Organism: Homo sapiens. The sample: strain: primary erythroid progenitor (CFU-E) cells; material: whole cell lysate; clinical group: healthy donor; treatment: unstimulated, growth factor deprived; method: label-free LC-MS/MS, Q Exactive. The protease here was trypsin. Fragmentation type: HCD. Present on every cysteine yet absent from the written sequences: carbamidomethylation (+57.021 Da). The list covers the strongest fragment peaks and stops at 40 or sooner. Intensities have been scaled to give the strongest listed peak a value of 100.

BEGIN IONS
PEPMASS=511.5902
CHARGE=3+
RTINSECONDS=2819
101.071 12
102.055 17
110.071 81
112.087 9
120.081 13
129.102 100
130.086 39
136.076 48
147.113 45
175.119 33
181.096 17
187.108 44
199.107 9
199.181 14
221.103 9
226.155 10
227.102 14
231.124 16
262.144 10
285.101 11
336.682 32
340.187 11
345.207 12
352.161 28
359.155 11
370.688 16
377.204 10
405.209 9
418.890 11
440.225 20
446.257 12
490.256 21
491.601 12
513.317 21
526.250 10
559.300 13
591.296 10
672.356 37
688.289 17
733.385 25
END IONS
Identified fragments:
147.113	y1 +K
262.144	y2 +D
446.257	y4 +LA
672.356	y6 +PE
336.682	y6++
405.209	y7++ +H
591.296	y10++ +M(+15.99)PK
440.225	y11+++ +H
352.161	b3 +DVH
129.102	y1-H2O
130.086	y1-NH3
559.300	y10-CH4SO++
187.108	a2
490.256	parent-CH4SO+++
340.187	internal PEL
526.250	internal PELAD
102.055	imm(E)
110.071	imm(H)
First choice: DVHM(+15.99)PKHPELADK
Posterior probability: 0.99
Modifications: oxidation on M4
Precursor neutral mass: 1531.749 Da